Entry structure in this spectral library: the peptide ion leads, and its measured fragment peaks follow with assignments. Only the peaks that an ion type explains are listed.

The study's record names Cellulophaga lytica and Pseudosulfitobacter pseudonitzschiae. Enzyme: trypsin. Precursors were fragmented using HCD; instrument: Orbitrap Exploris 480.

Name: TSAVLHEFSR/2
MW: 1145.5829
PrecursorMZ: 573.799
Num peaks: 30
110.071 8 imm H
120.081 5 imm F
143.118 6 int(AV-CO)
161.092 14 a2
171.076 18 b2-H2O
171.112 4 int(AV)
175.119 10 y1
189.087 14 b2
242.114 45 b3-H2O
251.150 4 int(LH)
258.146 5 int(SAV)
260.124 35 b3
331.197 13 a4
338.166 27 y5^2+
341.182 4 b4-H2O
359.193 20 b4
394.706 23 y6^2+
409.219 15 y3
444.236 13 y7^2+
479.760 27 y8^2+
523.275 22 y9^2+
538.262 34 y4
564.794 23 parent-H2O^2+
609.336 4 b6
658.292 4 y5-NH3
675.321 100 y5
788.406 98 y6
887.474 31 y7
958.511 31 y8
1045.543 6 y9
Probability correct: 0.99